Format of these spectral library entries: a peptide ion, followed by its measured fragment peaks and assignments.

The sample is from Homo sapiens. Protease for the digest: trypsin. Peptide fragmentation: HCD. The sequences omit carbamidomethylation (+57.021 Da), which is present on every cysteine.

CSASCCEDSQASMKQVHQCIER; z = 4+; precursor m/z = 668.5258
102.055,16 imm(E)
105.066,28
110.072,15 imm(H)
116.017,16
129.066,17
129.102,60
131.082,17 internal SA-28
133.043,95 a1
157.061,45
159.076,15 internal SA
173.129,29
175.054,17
175.119,26 y1
200.139,23
201.123,22
213.033,13
220.075,79 a2
230.059,27 b2-18
234.145,32
248.070,100 b2
290.081,15 internal CE
301.097,72 b3-18
319.107,62 b3
388.129,19 b4-18
405.108,15 internal CED
406.139,20 b4
421.701,15 y6^2
528.782,13
533.302,17
567.944,19 y14^3
568.820,50
577.277,18 y4
599.312,20 y9^2
649.301,13 y16^3
659.873,38
660.018,15
664.024,19 precursor-18^4
664.273,31 precursor-17^4
664.523,30 precursor-17^4 13C
664.832,18 y10^2
696.971,13
702.644,43 y17^3
705.335,26 y5
708.348,63 y11^2
743.867,81 y12^2
750.315,25
755.987,53 y18^3
784.998,57 y19^3
791.117,18
791.368,13
799.384,19 y13-17^2
803.006,15
807.896,15 y13^2
808.458,18
808.678,34 y20^3
842.395,35 y6
851.412,46 y14^2
908.926,49 y15^2
937.500,25
941.463,13 y7
973.447,30 y16^2
1053.462,44 y17^2
1069.520,13 y8
1103.610,13
P(correct): 0.99

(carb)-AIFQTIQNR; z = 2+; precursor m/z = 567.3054
183.187,2
185.128,1
200.139,6 a2
228.134,25 b2
233.164,4 internal IF-28
256.164,2
259.106,2
261.158,2 internal IF
272.134,2 y2-17
276.133,9 internal FQ
289.161,6 y2
327.202,3
342.175,2
359.170,2 internal FQT-18
371.202,3 y6-18^2
375.201,4 b3
377.180,2 internal FQT
400.194,2 y3-17
417.219,11 y3
436.225,4
444.738,3 y7-18^2
445.233,3 y7-17^2
453.741,1 y7^2
503.834,2
525.458,3
526.461,100
528.384,4
529.370,4
530.303,11 y4
546.296,1
547.314,5
586.297,2 b5-18
613.335,1 y5-18
614.327,2 y5-17
631.350,36 y5
638.323,1
693.365,4
709.362,2
741.400,5 y6-18
742.384,7 y6-17
759.408,28 y6
805.432,2
806.438,3
808.432,2
879.466,1
888.462,3 y7-18
889.453,5 y7-17
906.476,31 y7
949.626,12
1019.558,2 y8
1020.575,2
P(correct): 0.99

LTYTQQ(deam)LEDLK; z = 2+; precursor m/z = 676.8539
101.072,6 imm(Q)
119.082,3
125.108,6
129.103,11 y1-18
130.087,7 y1-17
136.076,100 imm(Y)
142.123,20
147.114,19 y1
152.108,10
169.134,9
187.145,53 a2
192.103,7
197.130,16 b2-18
212.104,3 internal TQ-18
215.140,31 b2
230.115,10 internal TQ
237.125,39 internal TY-28
242.188,3 y2-18
243.135,5 internal Q(deam)L
245.078,4 internal ED
247.109,8 internal TY-18
258.110,7 internal QQ(deam)
260.198,39 y2
265.120,17 internal TY
348.157,4 internal TYT-18
354.168,6
358.163,9 internal LED
359.158,13 internal TQQ(deam)
360.194,12 b3-18
366.168,3 internal TYT
371.195,5 internal QQ(deam)L
375.168,5 internal YTQ-18
375.226,18 y3
393.179,4 internal YTQ
428.726,3 y7-18^2
461.243,3 b4-18
469.196,4
472.243,5 internal TQQ(deam)L
479.252,4 b4
486.259,4 y4-18
487.206,6 internal Q(deam)LED
504.269,19 y4
522.222,7 internal YTQQ(deam)
560.783,3 y9-18^2
597.255,5
598.236,3
601.287,3
605.260,3
611.307,3 y10-18^2
615.266,5
617.354,26 y5
635.308,3
716.314,7
728.389,5 y6-18
746.398,28 y6
856.448,6 y7-18
857.431,20 y7-17
874.458,22 y7
879.378,4
957.494,3 y8-18
975.505,47 y8
1120.560,4 y9-18
1138.568,28 y9
1239.618,11 y10
P(correct): 0.98

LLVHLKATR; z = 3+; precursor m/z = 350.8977
103.055,2
110.072,23 imm(H)
112.087,1 imm(R-17)
115.087,1
120.081,53
129.103,8
136.076,1
138.067,2
158.092,2 y1-17
164.118,1
166.061,12
175.119,11 y1
185.165,11 internal LV-28
199.181,42 a2
209.140,7 internal VH-28
213.160,2 internal LV
220.108,9
223.155,7 internal HL-28
227.176,8 b2
234.145,2
237.135,29 internal VH
242.186,1 internal LK
251.150,10 internal HL
259.141,2 y2-17
265.130,1
267.149,10
276.167,13 y2
294.695,1 y5^2
332.208,3
347.204,14 y3
354.220,2 y6-18^2
354.711,2 y6-17^2
363.225,100 y6^2
377.259,1
378.213,1
381.739,1
387.199,2
395.241,3
405.210,16
412.759,64 y7^2
417.752,1
425.786,1
435.308,2 a4
451.782,3
458.273,1 y4-17
460.297,1 y8-18^2
463.303,3 b4
469.301,54 y8^2
475.299,39 y4
552.278,16
571.357,2 y5-17
588.383,59 y5
725.442,16 y6
P(correct): 0.99